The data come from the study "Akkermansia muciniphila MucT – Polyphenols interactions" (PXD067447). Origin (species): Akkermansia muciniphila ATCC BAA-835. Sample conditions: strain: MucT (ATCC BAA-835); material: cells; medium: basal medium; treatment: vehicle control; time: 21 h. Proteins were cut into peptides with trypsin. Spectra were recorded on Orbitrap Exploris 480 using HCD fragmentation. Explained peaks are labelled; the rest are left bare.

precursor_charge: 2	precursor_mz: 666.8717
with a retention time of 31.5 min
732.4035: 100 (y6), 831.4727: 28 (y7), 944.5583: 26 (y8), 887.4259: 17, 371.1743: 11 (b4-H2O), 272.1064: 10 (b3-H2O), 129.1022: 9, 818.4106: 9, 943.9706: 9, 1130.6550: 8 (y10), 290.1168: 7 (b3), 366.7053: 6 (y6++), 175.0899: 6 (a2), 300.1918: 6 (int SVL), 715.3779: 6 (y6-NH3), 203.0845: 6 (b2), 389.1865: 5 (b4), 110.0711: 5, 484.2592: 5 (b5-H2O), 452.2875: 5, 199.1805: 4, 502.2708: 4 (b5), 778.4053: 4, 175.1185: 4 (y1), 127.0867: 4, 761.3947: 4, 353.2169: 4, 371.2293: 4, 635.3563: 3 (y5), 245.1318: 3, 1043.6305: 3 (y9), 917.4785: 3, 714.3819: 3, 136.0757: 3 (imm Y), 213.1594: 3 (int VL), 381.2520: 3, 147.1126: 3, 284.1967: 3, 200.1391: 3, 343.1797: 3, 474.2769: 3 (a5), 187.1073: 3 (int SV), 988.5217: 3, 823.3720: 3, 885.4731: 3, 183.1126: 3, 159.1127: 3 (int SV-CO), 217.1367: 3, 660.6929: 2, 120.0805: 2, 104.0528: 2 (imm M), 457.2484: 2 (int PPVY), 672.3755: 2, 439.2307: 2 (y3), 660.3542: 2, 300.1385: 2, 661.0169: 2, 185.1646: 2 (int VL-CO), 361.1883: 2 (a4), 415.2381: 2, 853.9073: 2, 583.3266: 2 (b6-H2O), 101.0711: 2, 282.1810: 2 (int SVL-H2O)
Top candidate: AMSVLVPPVYTR
P(correct): 99%
Modified residues: none
Matched intensity: 67%
Bonds covered: 8 of 11
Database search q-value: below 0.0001
Observed mass: 1331.729 Da
Order taken from the database: A1-M2, P8-V9, Y10-T11